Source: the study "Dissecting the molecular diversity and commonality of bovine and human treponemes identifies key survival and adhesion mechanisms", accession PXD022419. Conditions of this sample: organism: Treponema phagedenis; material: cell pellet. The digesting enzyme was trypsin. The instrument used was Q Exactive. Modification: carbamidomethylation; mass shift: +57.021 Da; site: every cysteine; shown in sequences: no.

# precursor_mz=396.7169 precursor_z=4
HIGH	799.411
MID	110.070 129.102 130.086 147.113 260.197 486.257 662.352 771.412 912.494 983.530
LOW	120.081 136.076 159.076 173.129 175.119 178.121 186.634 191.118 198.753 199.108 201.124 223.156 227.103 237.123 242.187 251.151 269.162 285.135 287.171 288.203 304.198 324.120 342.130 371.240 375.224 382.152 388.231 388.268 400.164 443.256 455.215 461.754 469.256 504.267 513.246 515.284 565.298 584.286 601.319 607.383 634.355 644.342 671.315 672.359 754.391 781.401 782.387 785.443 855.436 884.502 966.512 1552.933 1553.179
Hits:
1. KGTIDFHLAPEDLK | 99%
Share of listed intensity explained: 85% | Measured neutral mass: 1582.838 Da
Peak assignments: 147.113 -> y1+, 260.197 -> y2+, 375.224 -> y3+, 504.267 -> y4+, 601.319 -> y5+, 672.359 -> y6+, 785.443 -> y7+, 461.754 -> y8++, 287.171 -> b3+, 515.284 -> b5+, 662.352 -> b6+, 799.411 -> b7+, 912.494 -> b8+, 983.530 -> b9+, 129.102 -> y1-H2O+, 130.086 -> y1-NH3+, 242.187 -> y2-H2O+, 486.257 -> y4-H2O+, 269.162 -> b3-H2O+, 644.342 -> b6-H2O+, 781.401 -> b7-H2O+, 782.387 -> b7-NH3+, 966.512 -> b9-NH3+, 634.355 -> a6+, 771.412 -> a7+, 884.502 -> a8+, 159.076 -> internal-GT, 199.108 -> internal-PE-CO, 223.156 -> internal-HL-CO, 227.103 -> internal-PE, 251.151 -> internal-HL, 285.135 -> internal-FH, 324.120 -> internal-PED-H2O, 342.130 -> internal-PED, 400.164 -> internal-DFH, 455.215 -> internal-PEDL, 469.256 -> internal-FHLA, 513.246 -> internal-IDFH, 110.070 -> imm(H), 120.081 -> imm(F)